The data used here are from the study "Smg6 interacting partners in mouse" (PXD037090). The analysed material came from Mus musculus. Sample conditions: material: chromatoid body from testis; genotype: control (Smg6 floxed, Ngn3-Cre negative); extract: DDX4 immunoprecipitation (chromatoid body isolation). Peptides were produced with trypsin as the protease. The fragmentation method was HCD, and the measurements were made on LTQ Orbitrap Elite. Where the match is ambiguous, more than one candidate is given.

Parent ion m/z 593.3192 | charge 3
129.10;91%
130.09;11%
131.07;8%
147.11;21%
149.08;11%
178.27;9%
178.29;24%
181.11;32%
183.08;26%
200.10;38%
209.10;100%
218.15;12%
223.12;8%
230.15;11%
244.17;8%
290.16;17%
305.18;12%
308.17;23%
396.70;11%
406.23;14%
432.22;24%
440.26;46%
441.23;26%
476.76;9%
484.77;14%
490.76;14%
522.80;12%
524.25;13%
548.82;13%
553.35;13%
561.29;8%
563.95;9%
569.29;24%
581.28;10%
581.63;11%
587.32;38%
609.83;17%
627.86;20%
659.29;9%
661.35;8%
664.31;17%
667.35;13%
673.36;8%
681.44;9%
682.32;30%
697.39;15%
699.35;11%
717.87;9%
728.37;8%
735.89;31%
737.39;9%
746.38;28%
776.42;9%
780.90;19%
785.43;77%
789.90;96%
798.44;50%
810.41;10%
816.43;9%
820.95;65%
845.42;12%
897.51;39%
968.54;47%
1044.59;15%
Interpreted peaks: 147.11 -> y1, 218.15 -> y2, 305.18 -> y3, 406.23 -> y4, 569.29 -> y5, 697.39 -> y6, 798.44 -> y7, 897.51 -> y8, 968.54 -> y9, 484.77 -> y9(2+), 548.82 -> y10(2+), 627.86 -> y12(2+), 735.89 -> y14(2+), 785.43 -> y15(2+), 820.95 -> y16(2+), 209.10 -> b2, 308.17 -> b3, 524.25 -> b5, 682.32 -> b7, 810.41 -> b8, 441.23 -> b9(2+), 490.76 -> b10(2+), 737.39 -> b14(2+), 816.43 -> b16(2+), 129.10 -> y1-18, 130.09 -> y1-17, 776.42 -> y15-18(2+), 290.16 -> b3-18, 664.31 -> b7-18, 396.70 -> b8-18(2+), 432.22 -> b9-18(2+), 181.11 -> a2, 587.32 -> prec-18(3+), 230.15 -> int. TK
Putative peptide: HAVSEGTKAVTKYTSAK 99%
Mods: none
Molecular formula: C77H128N22O26
Theoretical neutral mass: 1776.9370 Da
Observed mass: 1776.936 Da
Order taken from the database: S4-E5, G6-T7
Probably mixed in: AQSGTDSSPEHKIPAPR (3+), giving 200.10 -> b2, 440.26 -> y4, 553.35 -> y5, 681.44 -> y6, 1044.59 -> y9